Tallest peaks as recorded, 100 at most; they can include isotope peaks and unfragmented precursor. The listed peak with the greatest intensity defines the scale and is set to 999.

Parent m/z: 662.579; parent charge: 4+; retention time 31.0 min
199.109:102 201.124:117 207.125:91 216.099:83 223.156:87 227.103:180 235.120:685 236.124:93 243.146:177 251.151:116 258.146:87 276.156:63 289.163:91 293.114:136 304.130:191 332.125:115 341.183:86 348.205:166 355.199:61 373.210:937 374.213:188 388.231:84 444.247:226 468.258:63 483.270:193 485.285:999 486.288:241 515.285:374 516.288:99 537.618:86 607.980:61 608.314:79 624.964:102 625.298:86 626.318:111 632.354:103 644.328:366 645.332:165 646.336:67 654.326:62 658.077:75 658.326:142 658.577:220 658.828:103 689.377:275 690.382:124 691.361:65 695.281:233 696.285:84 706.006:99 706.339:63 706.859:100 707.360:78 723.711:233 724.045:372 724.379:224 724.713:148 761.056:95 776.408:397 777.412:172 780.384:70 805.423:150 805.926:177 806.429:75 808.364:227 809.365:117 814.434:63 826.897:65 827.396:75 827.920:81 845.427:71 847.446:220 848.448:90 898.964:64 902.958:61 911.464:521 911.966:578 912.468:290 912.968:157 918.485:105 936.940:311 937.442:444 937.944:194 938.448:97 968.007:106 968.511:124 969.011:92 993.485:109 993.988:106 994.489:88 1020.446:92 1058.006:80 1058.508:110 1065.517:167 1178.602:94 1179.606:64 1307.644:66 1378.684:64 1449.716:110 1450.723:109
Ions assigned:
276.156: y2+
373.210: y3+
444.247: y4+
515.285: y5+
258.146: y5++
644.328: y6+
814.434: y8+
805.423: y14++
911.464: y16++
607.980: y16+++
968.007: y17++
691.361: y18+++
723.711: y19+++
355.199: y3-H2O+
626.318: y6-H2O+
902.958: y16-NH3++
332.125: b3-H2O+
695.281: b6-H2O+
808.364: b7-H2O+
1020.446: b9-H2O+
826.897: b14-H2O++
827.396: b14-NH3++
936.940: b16-H2O++
993.485: b17-H2O++
1058.006: b18-H2O++
658.077: p-H2O++++
658.326: p-NH3++++
199.109: int. EP-CO
207.125: int. PH-CO
223.156: int. HI-CO
227.103: int. EP
235.120: int. PH
251.151: int. HI
293.114: int. YE
348.205: int. PHI
236.124: int. PH isotope
374.213: y3+ isotope
516.288: y5+ isotope
608.314: y16+++ isotope
645.332: y6+ isotope
646.336: y6+ 2nd isotope
658.577: p-NH3++++ isotope
658.828: p-NH3++++ 2nd isotope
696.285: b6-H2O+ isotope
724.045: y19+++ isotope
724.379: y19+++ 2nd isotope
724.713: y19+++ 3rd isotope
805.926: y14++ isotope
806.429: y14++ 2nd isotope
809.365: b7-H2O+ isotope
911.966: y16++ isotope
912.468: y16++ 2nd isotope
912.968: y16++ 3rd isotope
937.442: b16-H2O++ isotope
937.944: b16-H2O++ 2nd isotope
938.448: b16-H2O++ 3rd isotope
968.511: y17++ isotope
969.011: y17++ 2nd isotope
993.988: b17-H2O++ isotope
994.489: b17-H2O++ 2nd isotope
1058.508: b18-H2O++ isotope
Leading candidate: EGYEPHIPDHLRPEYGLEAAPEK
Reliability: high, 99%
Not ruled out: -
PTMs: none; Formula: C119H175N31O38; Bond coverage: 11 of 22; Protein: UV-stimulated scaffold protein A (UVSSA, Q2YD98); Residues: 415-437

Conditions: The sample analysed here came from Homo sapiens. Sample conditions: strain: U2OS Flp-In/T-REx; material: cells, chromatin-enriched fraction; treatment: UV-C irradiation; dose: 20 J/m2; time: 1 h after UV; medium: DMEM with 10% fetal bovine serum. The digestion used trypsin. The instrument was Q Exactive, and the fragmentation method was HCD.